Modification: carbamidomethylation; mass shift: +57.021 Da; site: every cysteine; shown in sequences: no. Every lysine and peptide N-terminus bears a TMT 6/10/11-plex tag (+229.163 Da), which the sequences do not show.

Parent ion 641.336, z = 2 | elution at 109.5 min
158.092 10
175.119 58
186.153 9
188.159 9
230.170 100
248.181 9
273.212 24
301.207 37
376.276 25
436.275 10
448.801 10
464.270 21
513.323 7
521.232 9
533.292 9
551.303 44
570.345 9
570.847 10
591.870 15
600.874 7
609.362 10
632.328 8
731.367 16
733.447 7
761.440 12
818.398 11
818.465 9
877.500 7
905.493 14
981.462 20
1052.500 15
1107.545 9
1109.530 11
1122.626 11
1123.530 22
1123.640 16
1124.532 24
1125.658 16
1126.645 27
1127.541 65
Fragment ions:
- y(1), 175.119
- y(5), 521.232
- y(7), 731.367
- y(8), 818.398
- y(9), 981.462
- b(1), 301.207
- b(2), 464.270
- b(3), 551.303
- b(5), 761.440
- b(6), 818.465
- b(7), 905.493
- b(9), 1107.545
- y(1)-NH3, 158.092
- b(3)-H2O, 533.292
- a(1), 273.212
- a(2), 436.275
- a(5), 733.447
- a(7), 877.500
- prec-H2O²⁺, 632.328
- cleaved tag, 230.170
Peptide: AYSPLGSSDR
Certainty: very strong, 99%
Elemental formula: C52[13C]4H89N14[15N]O19
Calculated monoisotopic mass: 1280.6564 Da
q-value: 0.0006
Organism: Homo sapiens
Specificity: one end was not made by the enzyme

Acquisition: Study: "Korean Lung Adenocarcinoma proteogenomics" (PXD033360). The sample originates from Homo sapiens. Conditions of this sample: material: lung tissue; clinical group: never-smoker lung adenocarcinoma without EGFR or ALK alteration; extract: tryptic peptides, high-pH reversed-phase fraction, global proteome; fraction: 14. For digestion, trypsin was used. MS/MS on Q Exactive, fragmentation by HCD.